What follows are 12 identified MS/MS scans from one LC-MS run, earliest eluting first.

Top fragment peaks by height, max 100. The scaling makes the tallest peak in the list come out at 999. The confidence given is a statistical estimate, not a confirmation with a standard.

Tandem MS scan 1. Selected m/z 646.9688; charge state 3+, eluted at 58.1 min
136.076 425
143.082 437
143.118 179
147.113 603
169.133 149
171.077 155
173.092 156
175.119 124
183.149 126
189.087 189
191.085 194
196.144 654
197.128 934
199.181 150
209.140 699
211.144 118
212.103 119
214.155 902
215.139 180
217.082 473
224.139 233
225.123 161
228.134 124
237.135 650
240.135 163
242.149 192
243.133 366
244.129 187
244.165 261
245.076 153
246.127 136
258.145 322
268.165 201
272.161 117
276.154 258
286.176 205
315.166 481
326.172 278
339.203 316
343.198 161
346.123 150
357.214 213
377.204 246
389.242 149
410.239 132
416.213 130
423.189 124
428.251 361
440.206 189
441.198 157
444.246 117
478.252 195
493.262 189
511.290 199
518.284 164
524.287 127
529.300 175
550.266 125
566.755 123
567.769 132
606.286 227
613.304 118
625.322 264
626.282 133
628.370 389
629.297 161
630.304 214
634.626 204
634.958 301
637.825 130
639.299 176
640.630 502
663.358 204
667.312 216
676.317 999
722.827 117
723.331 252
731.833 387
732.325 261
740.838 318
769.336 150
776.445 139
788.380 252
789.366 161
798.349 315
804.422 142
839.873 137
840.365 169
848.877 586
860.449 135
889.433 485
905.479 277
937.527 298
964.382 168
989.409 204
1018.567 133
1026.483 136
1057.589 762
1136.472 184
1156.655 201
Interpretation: QITDEGPNGHTYFTTEK at M+1 (confidence 99%)
Peak assignments: 676.317 -> y12++, 214.155 -> a2, 147.113 -> y1, 848.877 -> y15++, 640.630 -> parent-H2O+++, 889.433 -> y7, 136.076 -> Y immonium, 731.833 -> y13-H2O++, 258.145 -> y2-H2O, 740.838 -> y13++, 798.349 -> y14++, 326.172 -> b3-NH3, 625.322 -> y5, 732.325 -> y13-NH3++, 276.154 -> y2, 723.331 -> b7-H2O, 788.380 -> y6, 377.204 -> y3, 224.139 -> b2-H2O, 667.312 -> y12-H2O++, 478.252 -> y4, 242.149 -> b2, 440.206 -> b4-H2O, 639.299 -> y11-NH3++, 840.365 -> y15-NH3++, 225.123 -> b2-NH3, 343.198 -> b3, 441.198 -> b4-NH3, 346.123 -> TDE internal, 839.873 -> y15-H2O++, 1026.483 -> y8, 626.282 -> b6-H2O, 566.755 -> b11-H2O++

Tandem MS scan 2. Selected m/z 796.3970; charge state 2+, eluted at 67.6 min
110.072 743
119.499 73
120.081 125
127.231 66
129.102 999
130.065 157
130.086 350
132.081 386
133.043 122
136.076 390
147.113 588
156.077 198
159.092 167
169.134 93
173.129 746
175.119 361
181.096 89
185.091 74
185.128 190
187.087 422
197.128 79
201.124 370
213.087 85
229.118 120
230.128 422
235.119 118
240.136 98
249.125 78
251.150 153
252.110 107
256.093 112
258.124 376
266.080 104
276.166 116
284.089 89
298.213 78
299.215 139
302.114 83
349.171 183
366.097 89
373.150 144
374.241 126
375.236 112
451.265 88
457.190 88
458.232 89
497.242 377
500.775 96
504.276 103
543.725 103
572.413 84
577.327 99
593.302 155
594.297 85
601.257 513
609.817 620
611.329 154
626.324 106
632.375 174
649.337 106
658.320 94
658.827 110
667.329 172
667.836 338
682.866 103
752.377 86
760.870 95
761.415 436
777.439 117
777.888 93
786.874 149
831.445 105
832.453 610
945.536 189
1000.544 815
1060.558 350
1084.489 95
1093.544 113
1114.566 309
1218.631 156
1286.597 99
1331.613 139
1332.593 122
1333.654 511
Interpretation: AWDGTDLAEKEVTR at M+1 (confidence 99%)
Peak assignments: 609.817 -> y11++, 832.453 -> y7, 1333.654 -> y12, 761.415 -> y6, 230.128 -> a2, 258.124 -> b2, 175.119 -> y1, 1060.558 -> y9, 667.836 -> y12++ 13C, 945.536 -> y8, 632.375 -> y5, 667.329 -> y12++, 159.092 -> W immonium, 1218.631 -> y11, 786.874 -> parent-H2O++, 373.150 -> b3, 276.166 -> y2, 375.236 -> y3, 658.827 -> y12-NH3++, 504.276 -> y4, 658.320 -> b12++

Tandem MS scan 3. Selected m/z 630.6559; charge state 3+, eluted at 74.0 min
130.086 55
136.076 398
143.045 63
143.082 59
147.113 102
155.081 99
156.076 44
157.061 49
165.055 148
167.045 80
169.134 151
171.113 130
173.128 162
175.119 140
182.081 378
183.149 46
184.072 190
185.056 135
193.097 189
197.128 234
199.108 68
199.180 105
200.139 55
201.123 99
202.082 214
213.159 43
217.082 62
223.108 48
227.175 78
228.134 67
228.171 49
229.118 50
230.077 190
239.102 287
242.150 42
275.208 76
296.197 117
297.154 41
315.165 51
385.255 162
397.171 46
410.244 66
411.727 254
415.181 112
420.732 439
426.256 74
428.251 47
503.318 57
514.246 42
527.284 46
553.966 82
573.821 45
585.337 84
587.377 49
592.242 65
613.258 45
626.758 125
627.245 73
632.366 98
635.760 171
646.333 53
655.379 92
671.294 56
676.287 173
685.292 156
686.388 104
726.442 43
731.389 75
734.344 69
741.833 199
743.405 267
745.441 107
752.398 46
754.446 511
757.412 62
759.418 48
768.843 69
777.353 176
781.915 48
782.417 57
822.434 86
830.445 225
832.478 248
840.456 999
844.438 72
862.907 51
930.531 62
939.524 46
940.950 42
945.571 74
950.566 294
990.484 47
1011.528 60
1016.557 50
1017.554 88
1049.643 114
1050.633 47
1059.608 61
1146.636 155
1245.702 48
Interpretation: NDPTSEVSNLSLEEVKK at M+1 (confidence 99%)
Peak assignments: 832.478 -> y7, 830.445 -> y15++, 202.082 -> a2, 230.077 -> b2, 1146.636 -> y10, 745.441 -> y6, 147.113 -> y1, 632.366 -> y5, 553.966 -> y15+++, 275.208 -> y2, 731.389 -> y13++, 945.571 -> y8, 1059.608 -> y9, 503.318 -> y4, 782.417 -> y14++ 13C, 130.086 -> y1-NH3, 1245.702 -> y11, 781.915 -> y14++, 573.821 -> y10++

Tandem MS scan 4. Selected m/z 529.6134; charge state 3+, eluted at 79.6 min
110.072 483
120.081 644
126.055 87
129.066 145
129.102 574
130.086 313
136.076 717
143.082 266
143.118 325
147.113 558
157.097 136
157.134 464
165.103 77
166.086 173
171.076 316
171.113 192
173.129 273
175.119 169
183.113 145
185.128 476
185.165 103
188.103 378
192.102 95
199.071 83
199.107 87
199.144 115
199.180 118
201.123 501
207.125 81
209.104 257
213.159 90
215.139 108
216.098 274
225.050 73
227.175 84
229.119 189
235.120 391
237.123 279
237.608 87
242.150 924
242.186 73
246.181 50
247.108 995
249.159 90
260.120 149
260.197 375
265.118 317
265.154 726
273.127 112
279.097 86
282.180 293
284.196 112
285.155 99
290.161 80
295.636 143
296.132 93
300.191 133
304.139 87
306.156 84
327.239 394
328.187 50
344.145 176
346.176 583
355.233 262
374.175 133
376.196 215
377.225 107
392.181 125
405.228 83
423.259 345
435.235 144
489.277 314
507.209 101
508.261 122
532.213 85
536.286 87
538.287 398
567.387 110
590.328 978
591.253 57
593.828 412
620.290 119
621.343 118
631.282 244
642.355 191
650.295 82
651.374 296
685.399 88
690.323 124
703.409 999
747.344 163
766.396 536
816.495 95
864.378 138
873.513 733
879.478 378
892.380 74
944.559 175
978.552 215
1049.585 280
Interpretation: NTSPHAVIDIDYLK at M+1 (confidence 99%)
Peak assignments: 136.076 -> Y immonium, 129.102 -> y1-H2O, 147.113 -> y1, 766.396 -> y6, 110.072 -> H immonium, 593.828 -> y10++, 538.287 -> y4, 188.103 -> a2, 879.478 -> y7, 260.197 -> y2, 423.259 -> y3, 130.086 -> y1-NH3, 651.374 -> y5, 1049.585 -> y9, 216.098 -> b2, 978.552 -> y8, 642.355 -> y11++, 344.145 -> DID internal, 260.120 -> b5-H2O++, 295.636 -> b6-H2O++, 392.181 -> IDY internal, 690.323 -> b7-NH3, 284.196 -> AVI internal, 507.209 -> DIDY internal, 296.132 -> b6-NH3++, 306.156 -> PHA internal, 199.071 -> b2-NH3, 242.186 -> y2-H2O, 591.253 -> b6-NH3, 328.187 -> VID internal

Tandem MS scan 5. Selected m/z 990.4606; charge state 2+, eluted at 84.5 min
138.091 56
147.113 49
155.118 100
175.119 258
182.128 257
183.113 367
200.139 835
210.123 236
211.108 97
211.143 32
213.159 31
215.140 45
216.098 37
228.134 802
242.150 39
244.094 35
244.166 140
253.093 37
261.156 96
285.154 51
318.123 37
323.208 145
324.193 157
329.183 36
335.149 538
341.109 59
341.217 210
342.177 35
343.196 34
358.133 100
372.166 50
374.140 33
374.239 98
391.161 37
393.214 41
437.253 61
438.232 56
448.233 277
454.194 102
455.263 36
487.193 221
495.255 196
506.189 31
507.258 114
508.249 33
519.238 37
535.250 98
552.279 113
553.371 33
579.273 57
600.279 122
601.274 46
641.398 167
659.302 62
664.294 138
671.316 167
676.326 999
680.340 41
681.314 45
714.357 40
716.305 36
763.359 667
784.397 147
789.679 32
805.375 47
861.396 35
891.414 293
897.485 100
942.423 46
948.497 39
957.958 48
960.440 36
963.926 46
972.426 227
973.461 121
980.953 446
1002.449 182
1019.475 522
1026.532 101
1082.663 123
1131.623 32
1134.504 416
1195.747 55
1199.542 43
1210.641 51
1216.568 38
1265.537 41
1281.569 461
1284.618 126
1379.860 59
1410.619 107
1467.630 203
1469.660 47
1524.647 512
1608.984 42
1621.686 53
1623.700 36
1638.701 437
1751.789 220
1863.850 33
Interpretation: QVLNGGEFDQQSPMLC[Carbamidomethyl]R at M+1 (confidence 99%)
Peak assignments: 676.326 -> y5, 200.139 -> a2, 228.134 -> b2, 763.359 -> y6, 335.149 -> y2, 1019.475 -> y8, 1524.647 -> y13, 1281.569 -> y10, 980.953 -> parent-H2O++, 1638.701 -> y14, 1134.504 -> y9, 891.414 -> y7, 448.233 -> y3, 175.119 -> y1, 210.123 -> b2-H2O, 1751.789 -> y15, 341.217 -> b3, 1467.630 -> y12, 495.255 -> b5-NH3, 1002.449 -> y8-NH3, 324.193 -> b3-NH3, 323.208 -> b3-H2O, 552.279 -> b6-NH3, 1410.619 -> y11, 358.133 -> NGGE internal, 211.108 -> b2-NH3, 659.302 -> y5-NH3, 437.253 -> b4-H2O, 579.273 -> y4, 438.232 -> b4-NH3, 1621.686 -> y14-NH3, 285.154 -> LNG internal, 942.423 -> b9-H2O, 681.314 -> b7-NH3, 1199.542 -> b11-NH3, 680.340 -> b7-H2O, 1216.568 -> b11, 391.161 -> FDQ internal, 216.098 -> QS internal, 318.123 -> y2-NH3, 455.263 -> b4, 960.440 -> b9, 244.094 -> DQ internal, 342.177 -> LNGG internal, 213.159 -> VL internal

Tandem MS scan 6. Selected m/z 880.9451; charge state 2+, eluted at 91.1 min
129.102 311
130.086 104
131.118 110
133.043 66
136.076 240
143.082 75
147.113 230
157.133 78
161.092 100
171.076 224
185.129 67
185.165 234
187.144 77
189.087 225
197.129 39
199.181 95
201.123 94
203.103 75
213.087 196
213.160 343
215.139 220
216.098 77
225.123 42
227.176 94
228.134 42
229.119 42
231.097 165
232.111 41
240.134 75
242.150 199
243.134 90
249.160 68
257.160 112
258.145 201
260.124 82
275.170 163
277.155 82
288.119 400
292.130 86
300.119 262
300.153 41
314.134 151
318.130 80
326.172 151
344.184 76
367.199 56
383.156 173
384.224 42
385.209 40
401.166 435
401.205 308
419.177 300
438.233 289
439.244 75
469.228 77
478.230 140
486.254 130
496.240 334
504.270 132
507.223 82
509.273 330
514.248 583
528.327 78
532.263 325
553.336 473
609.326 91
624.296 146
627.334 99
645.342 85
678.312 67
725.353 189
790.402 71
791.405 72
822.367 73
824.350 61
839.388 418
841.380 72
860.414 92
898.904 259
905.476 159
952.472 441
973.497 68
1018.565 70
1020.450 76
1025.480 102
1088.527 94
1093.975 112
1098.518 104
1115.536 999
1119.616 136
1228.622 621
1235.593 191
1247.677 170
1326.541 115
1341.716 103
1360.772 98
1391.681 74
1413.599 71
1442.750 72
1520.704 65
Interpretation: STETLIYLNTDAYQK at M+1 (confidence 99%)
Peak assignments: 1115.536 -> y9, 1228.622 -> y10, 514.248 -> b5-H2O, 952.472 -> y8, 401.166 -> b4-H2O, 839.388 -> y7, 288.119 -> TDA internal, 509.273 -> y4, 532.263 -> b5, 129.102 -> y1-H2O, 419.177 -> b4, 438.233 -> y3, 300.119 -> b3-H2O, 136.076 -> Y immonium, 147.113 -> y1, 189.087 -> b2, 171.076 -> b2-H2O, 215.139 -> TL internal, 258.145 -> y2-NH3, 213.087 -> TE-H2O internal, 725.353 -> y6, 231.097 -> TE internal, 275.170 -> y2, 326.172 -> ETL-H2O internal, 624.296 -> y5, 504.270 -> a5, 257.160 -> y2-H2O, 130.086 -> y1-NH3, 1098.518 -> y9-NH3, 1341.716 -> y11, 161.092 -> a2, 627.334 -> b6-H2O, 199.181 -> LI-CO internal, 227.176 -> LI internal, 292.130 -> YQ internal, 645.342 -> b6, 277.155 -> IY internal, 318.130 -> b3, 187.144 -> TL-CO internal, 216.098 -> NT internal, 344.184 -> ETL internal, 203.103 -> TE-CO internal, 822.367 -> y7-NH3, 791.405 -> b7-H2O 13C, 1442.750 -> y12, 790.402 -> b7-H2O, 249.160 -> IY-CO internal, 228.134 -> LN internal, 197.129 -> TL-H2O internal

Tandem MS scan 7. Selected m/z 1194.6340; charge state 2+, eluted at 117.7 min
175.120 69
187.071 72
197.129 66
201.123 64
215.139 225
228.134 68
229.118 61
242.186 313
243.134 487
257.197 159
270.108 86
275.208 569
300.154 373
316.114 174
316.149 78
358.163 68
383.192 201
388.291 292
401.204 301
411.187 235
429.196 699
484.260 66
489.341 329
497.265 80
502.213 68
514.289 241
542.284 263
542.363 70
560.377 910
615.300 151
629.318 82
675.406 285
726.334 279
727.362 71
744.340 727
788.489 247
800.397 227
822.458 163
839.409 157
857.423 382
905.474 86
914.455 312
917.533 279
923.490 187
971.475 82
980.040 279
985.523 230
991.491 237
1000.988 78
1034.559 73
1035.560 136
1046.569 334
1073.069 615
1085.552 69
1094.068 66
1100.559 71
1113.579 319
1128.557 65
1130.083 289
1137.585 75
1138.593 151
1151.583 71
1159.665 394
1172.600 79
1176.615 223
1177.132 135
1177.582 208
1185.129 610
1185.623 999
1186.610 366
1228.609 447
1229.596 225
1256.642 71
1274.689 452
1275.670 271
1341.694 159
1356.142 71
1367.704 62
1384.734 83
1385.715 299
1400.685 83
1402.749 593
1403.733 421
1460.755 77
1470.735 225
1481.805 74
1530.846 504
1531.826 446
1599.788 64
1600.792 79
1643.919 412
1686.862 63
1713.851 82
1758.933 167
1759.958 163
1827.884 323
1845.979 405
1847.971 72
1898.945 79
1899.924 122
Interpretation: LEGEISDLKQDIEELDATLKK at M+1 (confidence 99%)
Peak assignments: 1185.623 -> parent-NH3++, 560.377 -> y5, 744.340 -> b7, 429.196 -> b4, 1073.069 -> y19++, 1185.129 -> parent-H2O++, 1402.749 -> y12, 275.208 -> y2, 1530.846 -> y13, 243.134 -> b2, 1274.689 -> y11, 1228.609 -> b11, 1643.919 -> y14, 1845.979 -> y16, 1159.665 -> y10, 857.423 -> b8, 300.154 -> b3, 1046.569 -> y9, 489.341 -> y4, 1827.884 -> b16, 1113.579 -> b10, 242.186 -> LK internal, 914.455 -> b16++, 401.204 -> a4, 1385.715 -> y12-NH3, 388.291 -> y3, 675.406 -> y6, 726.334 -> b7-H2O, 980.040 -> y17++, 917.533 -> y8, 542.284 -> b5, 788.489 -> y7, 514.289 -> a5, 991.491 -> b18-H2O++, 411.187 -> b4-H2O, 985.523 -> b9, 800.397 -> b14++, 215.139 -> a2, 1470.735 -> b13, 923.490 -> y16++, 316.114 -> EGE internal, 1758.933 -> y15, 822.458 -> y14++, 257.197 -> y2-H2O, 1341.694 -> b12, 839.409 -> b8-H2O, 1035.560 -> y18-H2O++, 1384.734 -> y12-H2O, 629.318 -> b6, 1600.792 -> b14 13C, 1898.945 -> b17, 316.149 -> ISD internal, 1137.585 -> y20++, 187.071 -> EG internal, 727.362 -> b13-NH3++, 542.363 -> y5-H2O, 358.163 -> DIE internal, 1599.788 -> b14, 201.123 -> IS internal, 229.118 -> DL internal

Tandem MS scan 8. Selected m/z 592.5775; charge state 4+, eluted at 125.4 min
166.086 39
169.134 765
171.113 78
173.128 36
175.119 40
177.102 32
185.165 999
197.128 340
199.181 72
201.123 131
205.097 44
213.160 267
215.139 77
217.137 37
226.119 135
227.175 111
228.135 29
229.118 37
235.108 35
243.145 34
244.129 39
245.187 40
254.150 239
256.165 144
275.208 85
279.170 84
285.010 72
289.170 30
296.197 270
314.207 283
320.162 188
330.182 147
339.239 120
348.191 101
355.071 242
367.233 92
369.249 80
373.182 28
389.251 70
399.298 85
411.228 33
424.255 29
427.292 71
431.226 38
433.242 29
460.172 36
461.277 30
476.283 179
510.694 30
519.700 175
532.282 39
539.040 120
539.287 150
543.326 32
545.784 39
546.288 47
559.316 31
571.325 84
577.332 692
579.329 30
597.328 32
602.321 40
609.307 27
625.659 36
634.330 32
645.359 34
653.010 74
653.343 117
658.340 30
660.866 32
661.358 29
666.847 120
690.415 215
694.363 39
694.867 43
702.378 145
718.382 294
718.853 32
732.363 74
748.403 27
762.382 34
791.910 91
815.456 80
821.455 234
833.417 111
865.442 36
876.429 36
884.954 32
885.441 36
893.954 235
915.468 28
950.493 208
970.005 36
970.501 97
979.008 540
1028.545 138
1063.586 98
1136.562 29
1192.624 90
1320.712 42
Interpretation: VIPVGLGFFDKELEMITSNKK at M+2 (confidence 99%)
Peak assignments: 185.165 -> a2, 169.134 -> PV-CO internal, 577.332 -> y5, 979.008 -> y17++, 197.128 -> PV internal, 718.382 -> y12++, 213.160 -> b2, 254.150 -> PVG internal, 893.954 -> y15++, 821.455 -> y7, 690.415 -> y6, 950.493 -> y8, 476.283 -> y4, 539.287 -> y19++++ 13C, 1028.545 -> y18++, 539.040 -> y19++++, 653.343 -> y17+++ 13C, 1063.586 -> y9, 970.501 -> y17-NH3++, 367.233 -> IPVG internal, 791.910 -> y13++, 1192.624 -> y10, 275.208 -> y2, 571.325 -> PVGLGF internal, 171.113 -> GL internal, 215.139 -> IT internal, 653.010 -> y17+++, 389.251 -> y3, 205.097 -> GF internal, 1320.712 -> y11, 244.129 -> DK internal, 431.226 -> TSNK internal, 865.442 -> y14++, 970.005 -> y17-H2O++, 885.441 -> y15-NH3++, 243.145 -> NK internal, 411.228 -> y7++, 884.954 -> y15-H2O++, 660.866 -> y11++, 177.102 -> GF-CO internal, 559.316 -> y5-H2O, 289.170 -> y5++, 228.135 -> GLG internal, 424.255 -> PVGLG internal

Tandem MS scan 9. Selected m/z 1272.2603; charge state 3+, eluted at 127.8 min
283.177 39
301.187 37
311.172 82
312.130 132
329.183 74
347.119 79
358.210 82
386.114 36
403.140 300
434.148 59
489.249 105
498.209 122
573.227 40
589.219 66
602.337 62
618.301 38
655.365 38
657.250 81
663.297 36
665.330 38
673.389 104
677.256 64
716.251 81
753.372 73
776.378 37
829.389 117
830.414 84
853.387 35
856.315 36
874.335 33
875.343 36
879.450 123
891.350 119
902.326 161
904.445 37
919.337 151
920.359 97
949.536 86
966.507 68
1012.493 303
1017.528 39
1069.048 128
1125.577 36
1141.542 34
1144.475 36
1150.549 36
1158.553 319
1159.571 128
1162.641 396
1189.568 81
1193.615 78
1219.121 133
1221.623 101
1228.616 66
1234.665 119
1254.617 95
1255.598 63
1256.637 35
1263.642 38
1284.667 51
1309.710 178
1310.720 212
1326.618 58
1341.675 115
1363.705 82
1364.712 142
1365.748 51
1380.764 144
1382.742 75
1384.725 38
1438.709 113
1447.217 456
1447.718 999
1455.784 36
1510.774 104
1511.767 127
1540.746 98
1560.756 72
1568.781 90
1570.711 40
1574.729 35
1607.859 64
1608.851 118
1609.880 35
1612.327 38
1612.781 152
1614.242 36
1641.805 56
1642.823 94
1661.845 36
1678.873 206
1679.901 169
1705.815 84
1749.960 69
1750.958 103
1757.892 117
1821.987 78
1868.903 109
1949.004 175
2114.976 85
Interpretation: NQC[Carbamidomethyl]WSGWPDNTNDESSLAAAN[Deamidated]LAFPVHNLIMNPK at M+2 (confidence 85%)
Peak assignments: 1447.718 -> y27++, 1162.641 -> y10, 403.140 -> b3, 1310.720 -> y11 13C, 1309.710 -> y11, 1679.901 -> y15, 902.326 -> b7-NH3, 1612.781 -> y30++, 919.337 -> b7, 1380.764 -> y12, 1364.712 -> y12-NH3 13C, 1608.851 -> y14, 1341.675 -> y25++, 1438.709 -> y27-H2O++, 489.249 -> y4, 1750.958 -> y16, 1540.746 -> y28++, 1705.815 -> y31++, 358.210 -> y3, 1363.705 -> y12-NH3, 716.251 -> b6-NH3, 657.250 -> PDNTND internal, 1821.987 -> y17, 1560.756 -> y29-NH3++, 966.507 -> y8, 589.219 -> b4, 602.337 -> y5, 434.148 -> C[Carbamidomethyl]WS internal, 1284.667 -> y24++, 655.365 -> y11++, 386.114 -> b3-NH3

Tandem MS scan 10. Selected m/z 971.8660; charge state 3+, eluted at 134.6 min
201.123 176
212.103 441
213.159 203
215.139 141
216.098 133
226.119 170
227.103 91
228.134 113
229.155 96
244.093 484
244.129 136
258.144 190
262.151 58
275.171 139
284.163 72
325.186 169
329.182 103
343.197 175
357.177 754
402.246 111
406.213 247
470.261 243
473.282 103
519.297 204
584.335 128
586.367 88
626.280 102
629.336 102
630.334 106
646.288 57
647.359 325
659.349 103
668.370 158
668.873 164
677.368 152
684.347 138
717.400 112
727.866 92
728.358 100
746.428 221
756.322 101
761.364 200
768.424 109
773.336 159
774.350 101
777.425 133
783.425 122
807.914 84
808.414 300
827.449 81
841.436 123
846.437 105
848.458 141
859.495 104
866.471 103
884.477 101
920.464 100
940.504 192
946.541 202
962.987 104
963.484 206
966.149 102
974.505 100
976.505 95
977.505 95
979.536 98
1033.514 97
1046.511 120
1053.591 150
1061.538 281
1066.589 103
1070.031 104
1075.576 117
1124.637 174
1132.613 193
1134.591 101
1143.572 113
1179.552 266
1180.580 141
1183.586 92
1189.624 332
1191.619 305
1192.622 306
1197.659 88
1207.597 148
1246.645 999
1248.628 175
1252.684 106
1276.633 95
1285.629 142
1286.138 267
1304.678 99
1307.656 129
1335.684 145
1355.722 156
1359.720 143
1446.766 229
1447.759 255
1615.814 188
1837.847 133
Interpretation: NELIGKDGILAQTLSIGGGESLVQLMQK at M+1 (confidence 99%)
Peak assignments: 1246.645 -> y12, 357.177 -> b3, 244.093 -> b2, 1189.624 -> y11, 647.359 -> y5, 1447.759 -> y14 13C, 406.213 -> y3, 470.261 -> b4, 1446.766 -> y14, 746.428 -> y6, 519.297 -> y4, 213.159 -> LV internal, 946.541 -> y8, 1132.613 -> y10, 940.504 -> b9, 258.144 -> y2-NH3, 201.123 -> LS internal, 343.197 -> QTL internal, 1124.637 -> b11, 325.186 -> QTL-H2O internal, 668.873 -> b13-H2O++ 13C, 668.370 -> b13-H2O++, 677.368 -> b13++, 1053.591 -> b10, 1359.720 -> y13, 215.139 -> TL internal, 275.171 -> y2, 244.129 -> KD internal, 216.098 -> a2, 777.425 -> b15++, 1075.576 -> y9, 228.134 -> VQ internal, 768.424 -> b15-H2O++, 630.334 -> y5-NH3, 1252.684 -> b12, 859.495 -> y7, 329.182 -> a3, 1197.659 -> b24++

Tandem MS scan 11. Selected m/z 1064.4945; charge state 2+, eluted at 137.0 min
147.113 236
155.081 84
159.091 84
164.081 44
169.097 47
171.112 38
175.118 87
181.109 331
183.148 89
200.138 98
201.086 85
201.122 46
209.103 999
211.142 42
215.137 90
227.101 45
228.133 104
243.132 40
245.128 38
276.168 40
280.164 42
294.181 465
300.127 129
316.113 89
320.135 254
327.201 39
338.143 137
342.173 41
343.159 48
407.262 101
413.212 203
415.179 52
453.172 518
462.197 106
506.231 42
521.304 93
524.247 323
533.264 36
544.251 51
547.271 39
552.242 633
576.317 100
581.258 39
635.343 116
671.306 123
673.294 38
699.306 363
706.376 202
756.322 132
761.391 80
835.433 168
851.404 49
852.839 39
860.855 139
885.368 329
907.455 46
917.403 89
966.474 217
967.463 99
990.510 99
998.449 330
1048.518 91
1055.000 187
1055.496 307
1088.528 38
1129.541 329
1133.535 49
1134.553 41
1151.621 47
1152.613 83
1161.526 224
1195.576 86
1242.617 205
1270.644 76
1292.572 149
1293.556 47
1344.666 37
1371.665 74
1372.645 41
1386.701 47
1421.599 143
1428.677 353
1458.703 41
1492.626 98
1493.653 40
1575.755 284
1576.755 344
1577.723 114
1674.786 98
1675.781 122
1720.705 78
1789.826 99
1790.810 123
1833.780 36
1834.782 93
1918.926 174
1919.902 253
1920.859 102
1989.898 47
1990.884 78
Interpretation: HAEDVFGELYMEANNIFK at M+1 (confidence 99%)
Peak assignments: 209.103 -> b2, 552.242 -> b5, 453.172 -> b4, 294.181 -> y2, 699.306 -> b6, 1428.677 -> y12, 1576.755 -> y13 13C, 181.109 -> a2, 998.449 -> b9, 1129.541 -> y9, 885.368 -> b8, 524.247 -> a5, 1055.496 -> parent-NH3++, 1575.755 -> y13, 320.135 -> b3-H2O, 147.113 -> y1, 1161.526 -> b10, 966.474 -> y8, 1242.617 -> y10, 413.212 -> ANNI internal, 706.376 -> y6, 1055.000 -> parent-H2O++, 1918.926 -> y16, 835.433 -> y7, 1292.572 -> b11, 1421.599 -> b12, 860.855 -> b15++, 338.143 -> b3, 756.322 -> b7, 300.127 -> ANN internal, 1675.781 -> y14 13C, 635.343 -> y5, 228.133 -> NI internal, 407.262 -> y3, 1789.826 -> y15, 1674.786 -> y14, 1492.626 -> b13, 200.138 -> NI-CO internal, 1834.782 -> b16 13C, 521.304 -> y4, 215.137 -> EL-CO internal, 316.113 -> AED internal, 917.403 -> b16++, 201.086 -> AE internal, 1720.705 -> b15, 1371.665 -> y11, 415.179 -> AEDV internal, 1989.898 -> y17, 342.173 -> NNI internal, 243.132 -> EL internal, 276.168 -> y2-H2O, 581.258 -> b10++, 1833.780 -> b16

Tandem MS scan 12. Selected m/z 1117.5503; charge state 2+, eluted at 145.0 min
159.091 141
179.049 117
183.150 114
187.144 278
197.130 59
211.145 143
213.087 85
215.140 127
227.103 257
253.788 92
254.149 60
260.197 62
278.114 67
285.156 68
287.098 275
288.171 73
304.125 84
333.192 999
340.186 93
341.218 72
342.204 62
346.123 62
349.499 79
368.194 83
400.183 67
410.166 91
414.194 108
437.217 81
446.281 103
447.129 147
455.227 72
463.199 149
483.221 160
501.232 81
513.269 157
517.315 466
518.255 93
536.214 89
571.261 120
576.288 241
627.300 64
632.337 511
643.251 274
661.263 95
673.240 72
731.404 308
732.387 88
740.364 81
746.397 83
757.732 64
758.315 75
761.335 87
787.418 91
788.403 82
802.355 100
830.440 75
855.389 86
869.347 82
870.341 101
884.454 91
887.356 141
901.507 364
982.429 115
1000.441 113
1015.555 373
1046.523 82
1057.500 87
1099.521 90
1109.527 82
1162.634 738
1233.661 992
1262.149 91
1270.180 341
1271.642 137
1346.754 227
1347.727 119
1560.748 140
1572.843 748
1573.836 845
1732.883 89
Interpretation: TLGGGDC[Carbamidomethyl]PELAFNGIVDAIWK at M+1 (confidence 99%)
Peak assignments: 333.192 -> y2, 1233.661 -> y11, 1573.836 -> y14 13C, 1572.843 -> y14, 1162.634 -> y10, 632.337 -> y5, 517.315 -> y4, 1015.555 -> y9, 901.507 -> y8, 731.404 -> y6, 187.144 -> a2, 287.098 -> GGGD internal, 643.251 -> b7-H2O, 227.103 -> PE internal, 1346.754 -> y12, 483.221 -> b6-H2O, 159.091 -> W immonium, 887.356 -> b9, 215.140 -> b2, 982.429 -> b10-H2O, 1000.441 -> b10, 446.281 -> y3, 661.263 -> b7, 340.186 -> PEL internal, 1732.883 -> y15, 368.194 -> b5-H2O, 869.347 -> b9-H2O, 501.232 -> b6, 758.315 -> b8, 285.156 -> NGI internal, 254.149 -> b3-H2O, 197.130 -> b2-H2O

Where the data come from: The analysed material came from Nematostella vectensis. The peptides result from digestion with trypsin. Tandem mass spectra were obtained on Q Exactive by means of HCD fragmentation.